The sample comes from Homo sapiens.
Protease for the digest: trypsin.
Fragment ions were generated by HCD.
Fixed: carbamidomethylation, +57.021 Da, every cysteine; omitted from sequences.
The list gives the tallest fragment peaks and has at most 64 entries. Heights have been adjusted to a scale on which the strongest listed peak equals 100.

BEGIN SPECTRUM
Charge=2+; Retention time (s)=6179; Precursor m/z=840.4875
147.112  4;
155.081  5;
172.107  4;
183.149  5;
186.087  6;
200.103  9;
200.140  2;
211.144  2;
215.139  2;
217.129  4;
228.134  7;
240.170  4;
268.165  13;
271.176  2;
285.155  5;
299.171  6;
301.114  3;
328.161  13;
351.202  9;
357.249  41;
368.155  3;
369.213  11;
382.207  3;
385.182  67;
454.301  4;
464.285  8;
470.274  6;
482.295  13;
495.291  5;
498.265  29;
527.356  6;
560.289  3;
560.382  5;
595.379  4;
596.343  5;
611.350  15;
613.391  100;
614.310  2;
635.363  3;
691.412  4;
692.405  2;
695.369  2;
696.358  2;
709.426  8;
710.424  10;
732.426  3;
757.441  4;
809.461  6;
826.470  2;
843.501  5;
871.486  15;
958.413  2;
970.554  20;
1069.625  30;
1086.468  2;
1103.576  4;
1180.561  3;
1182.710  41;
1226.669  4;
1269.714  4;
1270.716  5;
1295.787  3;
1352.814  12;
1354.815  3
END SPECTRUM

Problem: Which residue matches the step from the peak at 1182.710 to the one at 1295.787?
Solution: A difference of 113.077 is observed; it matches leucine or isoleucine (L/I), residue mass 113.084.

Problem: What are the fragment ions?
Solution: y_1+ (147.112) | y_3+ (357.249) | y_5+ (527.356) | y_7+ (757.441) | y_8+ (871.486) | y_9+ (970.554) | y_10+ (1069.625) | y_11+ (1182.710) | y_12+ (1295.787) | y_13+ (1352.814) | b_2+ (200.103) | b_3+ (328.161) | b_4+ (385.182) | b_5+ (498.265) | b_6+ (611.350) | b_7+ (710.424) | y_14-NH3++ (732.426) | b_4-NH3+ (368.155) | b_7-H2O+ (692.405) | a_2+ (172.107) | a_5+ (470.274) | IP-CO internal (183.149) | QG internal (186.087) | VQ-CO internal (200.140) | IP internal (211.144) | VQ internal (228.134) | GIP internal (268.165) | VQG internal (285.155) | QGI internal (299.171)

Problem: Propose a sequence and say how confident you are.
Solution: (carb)-GVQGIIVVNTEGIPIK
Reliability: secure, 99%

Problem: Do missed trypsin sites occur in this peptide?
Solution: No missed sites.

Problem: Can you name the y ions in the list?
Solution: y1, y3, y5, y7, y8, y9, y10, y11, y12 and y13.

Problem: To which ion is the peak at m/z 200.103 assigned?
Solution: Ion b_2+ is the peak at m/z 200.103: the first 2 residues (GV), charge 1+.

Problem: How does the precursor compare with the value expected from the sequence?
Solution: The calculated m/z comes out at 840.4882, for an error of -0.8 ppm.